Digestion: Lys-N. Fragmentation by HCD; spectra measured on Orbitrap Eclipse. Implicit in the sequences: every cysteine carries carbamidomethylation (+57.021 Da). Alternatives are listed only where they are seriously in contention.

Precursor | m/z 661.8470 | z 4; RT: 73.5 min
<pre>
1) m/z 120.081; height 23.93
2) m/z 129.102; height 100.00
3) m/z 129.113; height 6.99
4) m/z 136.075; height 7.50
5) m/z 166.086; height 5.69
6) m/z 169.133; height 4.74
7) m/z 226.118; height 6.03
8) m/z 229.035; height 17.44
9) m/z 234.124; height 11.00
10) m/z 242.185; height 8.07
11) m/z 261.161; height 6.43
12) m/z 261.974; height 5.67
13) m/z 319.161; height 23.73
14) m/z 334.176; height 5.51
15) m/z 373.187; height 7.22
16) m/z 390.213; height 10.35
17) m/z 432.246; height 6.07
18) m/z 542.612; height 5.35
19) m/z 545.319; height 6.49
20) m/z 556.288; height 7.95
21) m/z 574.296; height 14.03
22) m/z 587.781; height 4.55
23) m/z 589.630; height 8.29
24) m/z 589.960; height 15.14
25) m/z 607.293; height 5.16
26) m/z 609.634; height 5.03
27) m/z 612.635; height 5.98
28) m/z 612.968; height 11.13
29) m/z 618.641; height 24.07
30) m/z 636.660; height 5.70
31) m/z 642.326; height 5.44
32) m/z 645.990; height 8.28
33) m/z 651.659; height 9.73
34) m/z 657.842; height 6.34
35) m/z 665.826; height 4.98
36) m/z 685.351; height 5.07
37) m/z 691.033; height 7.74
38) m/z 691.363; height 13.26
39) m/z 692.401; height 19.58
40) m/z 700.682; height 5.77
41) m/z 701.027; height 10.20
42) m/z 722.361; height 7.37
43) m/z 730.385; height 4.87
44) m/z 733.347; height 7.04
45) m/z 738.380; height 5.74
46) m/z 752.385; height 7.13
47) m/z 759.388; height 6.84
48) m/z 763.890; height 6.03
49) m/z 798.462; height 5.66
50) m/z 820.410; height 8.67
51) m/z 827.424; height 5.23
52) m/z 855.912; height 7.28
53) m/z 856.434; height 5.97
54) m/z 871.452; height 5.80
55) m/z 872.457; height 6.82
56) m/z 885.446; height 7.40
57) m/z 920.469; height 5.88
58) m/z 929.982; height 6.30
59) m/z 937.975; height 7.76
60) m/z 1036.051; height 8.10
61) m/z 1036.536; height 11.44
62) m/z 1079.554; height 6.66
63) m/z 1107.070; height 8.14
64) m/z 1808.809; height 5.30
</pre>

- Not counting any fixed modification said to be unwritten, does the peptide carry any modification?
  No reportable modification.

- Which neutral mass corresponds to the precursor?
  2643.359 Da, the result of (m/z minus 1.00728) times 4.

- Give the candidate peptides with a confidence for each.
  KNFPSPVDAAFRQGHNSVFLIKGD
Confidence in the match: 0.99

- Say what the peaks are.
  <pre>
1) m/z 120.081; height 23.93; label Imm-F
2) m/z 129.102; height 100.00; label unknown
3) m/z 129.113; height 6.99; label Imm-R
4) m/z 136.075; height 7.50; label unknown
5) m/z 166.086; height 5.69; label unknown
6) m/z 169.133; height 4.74; label unknown
7) m/z 226.118; height 6.03; label b2-17
8) m/z 229.035; height 17.44; label unknown
9) m/z 234.124; height 11.00; label unknown
10) m/z 242.185; height 8.07; label unknown
11) m/z 261.161; height 6.43; label unknown
12) m/z 261.974; height 5.67; label unknown
13) m/z 319.161; height 23.73; label y3
14) m/z 334.176; height 5.51; label internal-SVF
15) m/z 373.187; height 7.22; label b3-17
16) m/z 390.213; height 10.35; label b3
17) m/z 432.246; height 6.07; label y4
18) m/z 542.612; height 5.35; label unknown
19) m/z 545.319; height 6.49; label y5
20) m/z 556.288; height 7.95; label b5-18
21) m/z 574.296; height 14.03; label b5
22) m/z 587.781; height 4.55; label unknown
23) m/z 589.630; height 8.29; label b16^3+
24) m/z 589.960; height 15.14; label b16^3+ M+1
25) m/z 607.293; height 5.16; label unknown
26) m/z 609.634; height 5.03; label unknown
27) m/z 612.635; height 5.98; label unknown
28) m/z 612.968; height 11.13; label unknown
29) m/z 618.641; height 24.07; label b17^3+
30) m/z 636.660; height 5.70; label unknown
31) m/z 642.326; height 5.44; label unknown
32) m/z 645.990; height 8.28; label unknown
33) m/z 651.659; height 9.73; label b18^3+
34) m/z 657.842; height 6.34; label y12^2+
35) m/z 665.826; height 4.98; label unknown
36) m/z 685.351; height 5.07; label unknown
37) m/z 691.033; height 7.74; label y19^3+
38) m/z 691.363; height 13.26; label y19^3+ M+1
39) m/z 692.401; height 19.58; label y6
40) m/z 700.682; height 5.77; label b19^3+
41) m/z 701.027; height 10.20; label unknown
42) m/z 722.361; height 7.37; label unknown
43) m/z 730.385; height 4.87; label unknown
44) m/z 733.347; height 7.04; label unknown
45) m/z 738.380; height 5.74; label b20^3+
46) m/z 752.385; height 7.13; label y21^3+
47) m/z 759.388; height 6.84; label unknown
48) m/z 763.890; height 6.03; label unknown
49) m/z 798.462; height 5.66; label unknown
50) m/z 820.410; height 8.67; label unknown
51) m/z 827.424; height 5.23; label unknown
52) m/z 855.912; height 7.28; label unknown
53) m/z 856.434; height 5.97; label unknown
54) m/z 871.452; height 5.80; label y16-18^2+
55) m/z 872.457; height 6.82; label unknown
56) m/z 885.446; height 7.40; label b8
57) m/z 920.469; height 5.88; label unknown
58) m/z 929.982; height 6.30; label unknown
59) m/z 937.975; height 7.76; label y17^2+
60) m/z 1036.051; height 8.10; label y19^2+
61) m/z 1036.536; height 11.44; label unknown
62) m/z 1079.554; height 6.66; label y20^2+
63) m/z 1107.070; height 8.14; label b20^2+
64) m/z 1808.809; height 5.30; label unknown
</pre>

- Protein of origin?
  Hemopexin (HPX, P02790), residues 91 to 114.